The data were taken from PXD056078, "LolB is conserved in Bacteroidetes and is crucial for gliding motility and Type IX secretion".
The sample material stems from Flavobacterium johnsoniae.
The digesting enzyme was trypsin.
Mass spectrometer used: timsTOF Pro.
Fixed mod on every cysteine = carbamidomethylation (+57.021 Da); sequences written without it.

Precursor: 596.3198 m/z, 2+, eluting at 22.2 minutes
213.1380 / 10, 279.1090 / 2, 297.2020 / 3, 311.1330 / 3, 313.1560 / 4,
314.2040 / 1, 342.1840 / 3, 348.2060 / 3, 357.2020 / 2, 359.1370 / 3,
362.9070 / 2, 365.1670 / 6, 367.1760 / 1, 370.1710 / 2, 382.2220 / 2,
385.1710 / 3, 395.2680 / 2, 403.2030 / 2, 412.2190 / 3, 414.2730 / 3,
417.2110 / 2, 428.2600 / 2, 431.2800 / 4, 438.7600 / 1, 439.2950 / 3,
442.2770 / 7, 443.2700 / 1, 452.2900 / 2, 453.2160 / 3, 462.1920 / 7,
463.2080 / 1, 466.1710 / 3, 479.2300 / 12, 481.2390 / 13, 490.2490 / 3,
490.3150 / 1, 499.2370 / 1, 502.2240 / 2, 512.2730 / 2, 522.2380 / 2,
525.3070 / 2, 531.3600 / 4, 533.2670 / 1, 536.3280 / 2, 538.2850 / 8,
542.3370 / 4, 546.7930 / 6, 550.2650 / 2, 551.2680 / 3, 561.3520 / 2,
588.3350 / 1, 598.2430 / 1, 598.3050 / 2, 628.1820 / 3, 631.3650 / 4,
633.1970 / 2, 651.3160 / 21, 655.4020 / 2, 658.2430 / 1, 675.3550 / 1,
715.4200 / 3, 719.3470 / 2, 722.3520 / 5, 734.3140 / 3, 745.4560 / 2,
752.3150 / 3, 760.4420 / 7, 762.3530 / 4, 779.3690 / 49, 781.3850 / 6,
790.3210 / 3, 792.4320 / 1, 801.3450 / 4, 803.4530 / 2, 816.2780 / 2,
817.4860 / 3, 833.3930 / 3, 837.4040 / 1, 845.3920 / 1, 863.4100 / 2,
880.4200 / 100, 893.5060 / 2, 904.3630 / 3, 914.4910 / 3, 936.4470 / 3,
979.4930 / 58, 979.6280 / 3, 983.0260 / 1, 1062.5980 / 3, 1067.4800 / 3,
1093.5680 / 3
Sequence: VLVTGATANSMK
ID confidence: 0.99
Runners-up: -
Chemical formula: C50H90N14O17S
Matched intensity: 58%
Observed mass: 1190.625 Da
Order taken from the database: N9-S10, M11-K12
Fragment annotation: 880.4200 -> y9 | 979.4930 -> y10 | 779.3690 -> y8 | 651.3160 -> y6 | 481.2390 -> y10-H2O 2+ | 479.2300 -> y4 | 538.2850 -> y11-NH3 2+ | 546.7930 -> y11 2+ | 722.3520 -> y7 | 762.3530 -> y8-NH3 | 914.4910 -> b10 | 490.2490 -> y10 2+ | 452.2900 -> b5-H2O | 395.2680 -> b4-H2O | 550.2650 -> y5